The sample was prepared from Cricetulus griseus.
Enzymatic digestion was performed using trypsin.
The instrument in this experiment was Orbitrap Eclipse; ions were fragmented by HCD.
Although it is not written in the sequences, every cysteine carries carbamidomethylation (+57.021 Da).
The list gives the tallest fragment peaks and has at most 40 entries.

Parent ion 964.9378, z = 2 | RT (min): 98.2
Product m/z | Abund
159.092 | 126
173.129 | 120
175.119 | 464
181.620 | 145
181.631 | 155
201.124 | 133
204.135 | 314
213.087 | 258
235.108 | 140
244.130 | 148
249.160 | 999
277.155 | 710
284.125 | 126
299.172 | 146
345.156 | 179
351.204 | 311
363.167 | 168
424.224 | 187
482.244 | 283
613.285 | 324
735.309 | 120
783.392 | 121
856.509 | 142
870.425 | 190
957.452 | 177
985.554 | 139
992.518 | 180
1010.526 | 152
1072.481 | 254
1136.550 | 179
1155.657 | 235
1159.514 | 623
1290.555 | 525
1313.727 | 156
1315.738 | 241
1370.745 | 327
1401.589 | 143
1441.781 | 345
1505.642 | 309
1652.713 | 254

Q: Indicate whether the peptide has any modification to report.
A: No modification to report.

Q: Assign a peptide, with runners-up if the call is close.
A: YIFSQMSDSSGLMMFGK - high, 99%

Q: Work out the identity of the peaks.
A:
- 204.135: y2
- 235.108: int(FS)
- 249.160: a2
- 277.155: b2
- 345.156: int(FSQ-H2O)
- 351.204: y3
- 363.167: int(FSQ)
- 424.224: b3
- 482.244: y4
- 613.285: y5
- 783.392: y7
- 870.425: y8
- 957.452: y9
- 1072.481: y10
- 1159.514: y11
- 1290.555: y12
- 1401.589: y13-NH3
- 1505.642: y14
- 1652.713: y15

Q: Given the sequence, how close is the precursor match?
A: The expected m/z is 964.9332, making the error +4.8 ppm.

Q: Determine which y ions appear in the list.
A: y2, y3, y4, y5, y7, y8, y9, y10, y11, y12, y14 and y15.